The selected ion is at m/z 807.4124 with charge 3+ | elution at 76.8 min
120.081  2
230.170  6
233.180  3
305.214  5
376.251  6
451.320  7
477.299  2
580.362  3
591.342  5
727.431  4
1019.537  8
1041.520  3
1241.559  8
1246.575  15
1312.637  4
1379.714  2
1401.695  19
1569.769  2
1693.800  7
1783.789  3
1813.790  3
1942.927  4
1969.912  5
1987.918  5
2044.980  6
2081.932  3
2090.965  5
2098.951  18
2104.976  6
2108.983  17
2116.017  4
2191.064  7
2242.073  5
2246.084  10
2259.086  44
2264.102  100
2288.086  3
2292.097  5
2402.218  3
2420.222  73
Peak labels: 2420.222 -> prec+; 1401.695 -> b12+; 1019.537 -> y5+; 451.320 -> y1+; 1693.800 -> b14+; 376.251 -> b1+; 2044.980 -> y16+; 1969.912 -> b16+; 305.214 -> whole tag; 591.342 -> b4+; 727.431 -> y3+; 1312.637 -> y8+; 580.362 -> y2+; 120.081 -> F immonium; 477.299 -> b2+; 1569.769 -> y11+
Likeliest peptide: (+304.21)-ATGGPYGSLGVDYEFEK(+304.21) + a sodium ion in place of a proton (+21.982 Da) (site open) [90%]
Species: Rattus norvegicus | Precursor neutral mass: 2419.215 Da

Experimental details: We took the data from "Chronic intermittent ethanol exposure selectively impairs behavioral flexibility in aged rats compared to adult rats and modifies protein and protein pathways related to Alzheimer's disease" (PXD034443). Sample origin: Rattus norvegicus. Recorded for this sample: material: hippocampus; time: young adult (8 weeks old at start); tmt mix: ethanol gavage and water gavage rats; fraction: 23. Proteins were digested with trypsin. Spectrometer: Q Exactive HF.